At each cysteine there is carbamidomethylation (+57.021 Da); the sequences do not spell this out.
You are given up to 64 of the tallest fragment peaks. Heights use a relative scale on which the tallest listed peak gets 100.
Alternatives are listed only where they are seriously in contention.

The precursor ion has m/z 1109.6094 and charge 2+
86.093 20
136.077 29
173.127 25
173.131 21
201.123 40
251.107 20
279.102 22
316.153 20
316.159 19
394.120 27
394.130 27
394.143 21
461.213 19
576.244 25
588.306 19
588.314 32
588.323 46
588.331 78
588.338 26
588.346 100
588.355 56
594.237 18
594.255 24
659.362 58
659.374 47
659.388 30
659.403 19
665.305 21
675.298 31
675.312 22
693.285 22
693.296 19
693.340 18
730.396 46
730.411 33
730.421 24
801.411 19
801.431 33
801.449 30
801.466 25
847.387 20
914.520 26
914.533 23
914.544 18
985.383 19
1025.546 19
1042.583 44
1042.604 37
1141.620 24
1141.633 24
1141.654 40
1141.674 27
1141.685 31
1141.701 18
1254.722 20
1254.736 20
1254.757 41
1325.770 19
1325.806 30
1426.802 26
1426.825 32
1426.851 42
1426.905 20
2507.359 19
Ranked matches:
- SLDYDVVTALVQLAAAPSSVAK - 99%
PTMs: none
Calculated monoisotopic mass: 2217.1893 Da
Mass error: +6.8 ppm
Cleavages seen: 14 of 21
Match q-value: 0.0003
Residues the ladder does not order: S1-L2, Y4-D5, P17-K22
Matched peaks:
86.093 20 ?
136.077 29 imm. Y
173.127 25 a2
173.131 21 ?
201.123 40 b2
251.107 20 ?
279.102 22 ?
316.153 20 b3
316.159 19 ?
394.120 27 ?
394.130 27 ?
394.143 21 ?
461.213 19 ?
576.244 25 ?
588.306 19 ?
588.314 32 ?
588.323 46 ?
588.331 78 ?
588.338 26 y6
588.346 100 ?
588.355 56 ?
594.237 18 b5
594.255 24 ?
659.362 58 ?
659.374 47 y7
659.388 30 ?
659.403 19 ?
665.305 21 ?
675.298 31 b6-H2O
675.312 22 ?
693.285 22 ?
693.296 19 b6
693.340 18 ?
730.396 46 ?
730.411 33 y8
730.421 24 ?
801.411 19 ?
801.431 33 ?
801.449 30 y9
801.466 25 ?
847.387 20 ?
914.520 26 ?
914.533 23 y10
914.544 18 ?
985.383 19 ?
1025.546 19 y11-NH3
1042.583 44 y11
1042.604 37 ?
1141.620 24 ?
1141.633 24 ?
1141.654 40 y12
1141.674 27 ?
1141.685 31 ?
1141.701 18 ?
1254.722 20 ?
1254.736 20 y13
1254.757 41 ?
1325.770 19 y14
1325.806 30 ?
1426.802 26 ?
1426.825 32 y15
1426.851 42 ?
1426.905 20 ?
2507.359 19 ?

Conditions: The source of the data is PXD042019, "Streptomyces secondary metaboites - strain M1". The sample was sourced from Streptomyces globisporus. Mycelium sonicated in ammonium bicarbonate, TCA/acetone precipitation, reduction, alkylation, trypsin/Lys-C digestion; microflow C18 LC (90 min gradient) on TripleTOF 5600, positive ESI, data-dependent acquisition. The sample: strain: M1 (rhizosphere isolate); material: mycelium (intracellular proteins); time: 3 days; extract: tryptic/Lys-C peptides of TCA-precipitated protein. The digestion used trypsin. The instrument in this experiment was TripleTOF 5600.